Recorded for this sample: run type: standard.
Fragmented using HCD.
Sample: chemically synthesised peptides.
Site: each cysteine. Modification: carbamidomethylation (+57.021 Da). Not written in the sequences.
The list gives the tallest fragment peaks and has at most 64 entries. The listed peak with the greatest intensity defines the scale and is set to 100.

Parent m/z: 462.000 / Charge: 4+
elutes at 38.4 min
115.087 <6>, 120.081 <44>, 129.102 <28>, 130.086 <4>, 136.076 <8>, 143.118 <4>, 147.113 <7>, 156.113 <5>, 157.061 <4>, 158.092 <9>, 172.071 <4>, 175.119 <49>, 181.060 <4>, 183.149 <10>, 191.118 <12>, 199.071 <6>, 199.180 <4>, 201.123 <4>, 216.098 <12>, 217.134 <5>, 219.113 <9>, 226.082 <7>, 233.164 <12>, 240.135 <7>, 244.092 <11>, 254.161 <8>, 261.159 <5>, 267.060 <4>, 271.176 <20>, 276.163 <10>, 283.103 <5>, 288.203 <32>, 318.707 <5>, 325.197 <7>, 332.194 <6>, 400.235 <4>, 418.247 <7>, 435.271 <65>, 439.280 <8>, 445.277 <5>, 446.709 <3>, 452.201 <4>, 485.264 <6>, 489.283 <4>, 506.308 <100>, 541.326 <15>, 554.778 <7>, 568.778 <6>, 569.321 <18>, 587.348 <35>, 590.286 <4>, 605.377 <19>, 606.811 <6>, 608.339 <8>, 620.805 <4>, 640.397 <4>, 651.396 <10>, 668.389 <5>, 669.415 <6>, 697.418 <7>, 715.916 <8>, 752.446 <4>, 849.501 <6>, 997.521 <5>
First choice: NEGNEKPRAPFVAFLR - 98%
Share of listed intensity explained: 71% | Precursor neutral mass: 1843.971 Da | Order not shown by the fragments: N1-E2, G3-N4, P7-A9
Marked peaks: 120.081 = immonium F, 158.092 = y1-NH3, 172.071 = internal-GN, 175.119 = y1, 191.118 = internal-AF-CO, 216.098 = a2, 219.113 = internal-AF, 226.082 = b2-H2O, 233.164 = internal-FL-CO, 244.092 = b2, 254.161 = internal-PR, 261.159 = internal-FL, 271.176 = y2-NH3, 283.103 = b3-H2O, 288.203 = y2, 325.197 = internal-PRA, 332.194 = internal-AFL, 418.247 = y3-NH3, 435.271 = y3, 489.283 = y4-NH3, 506.308 = y4, 569.321 = internal-PRAPF, 587.348 = y10++, 605.377 = y5, 620.805 = b11++, 651.396 = y11++, 668.389 = internal-PRAPFV, 715.916 = y12++, 752.446 = y6, 849.501 = y7